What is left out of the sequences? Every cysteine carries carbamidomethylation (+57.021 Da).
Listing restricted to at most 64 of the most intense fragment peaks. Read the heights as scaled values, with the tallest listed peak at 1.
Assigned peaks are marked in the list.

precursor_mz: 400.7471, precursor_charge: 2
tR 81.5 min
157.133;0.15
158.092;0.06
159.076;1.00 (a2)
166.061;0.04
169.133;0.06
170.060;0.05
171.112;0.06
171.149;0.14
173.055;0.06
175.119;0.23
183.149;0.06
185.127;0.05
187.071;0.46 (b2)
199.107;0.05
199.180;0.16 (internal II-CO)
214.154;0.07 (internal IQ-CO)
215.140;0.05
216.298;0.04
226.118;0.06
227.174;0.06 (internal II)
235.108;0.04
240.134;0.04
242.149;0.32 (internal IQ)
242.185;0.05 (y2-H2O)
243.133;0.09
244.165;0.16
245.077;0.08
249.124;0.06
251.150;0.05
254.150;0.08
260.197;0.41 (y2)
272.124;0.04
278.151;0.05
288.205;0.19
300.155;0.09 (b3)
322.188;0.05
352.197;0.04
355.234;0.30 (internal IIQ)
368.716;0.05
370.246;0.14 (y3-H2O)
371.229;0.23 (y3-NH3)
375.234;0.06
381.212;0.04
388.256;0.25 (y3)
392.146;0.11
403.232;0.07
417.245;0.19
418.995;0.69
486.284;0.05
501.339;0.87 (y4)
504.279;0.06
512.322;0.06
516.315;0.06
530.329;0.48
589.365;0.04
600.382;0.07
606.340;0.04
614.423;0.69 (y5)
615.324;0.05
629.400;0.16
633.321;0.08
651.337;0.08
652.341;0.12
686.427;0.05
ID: ADIIQIK
Chance of being right: 45%
Alternative assignments: ADIIIQK, probability 15%; another sequence or form, probability 40%
Measured neutral mass: 799.480 Da

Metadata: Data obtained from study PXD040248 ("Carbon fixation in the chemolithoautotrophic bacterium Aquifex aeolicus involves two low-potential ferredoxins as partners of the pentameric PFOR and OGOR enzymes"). The sample analysed here came from Aquifex aeolicus. Recorded for this sample: strain: VF5; material: cells; medium: SME mineral medium with thiosulfate under H2/CO2; time: late exponential phase; extract: total protein extract (5% SDS), S-Trap digestion. Proteolysis: trypsin. Recorded with HCD fragmentation (instrument: Q Exactive).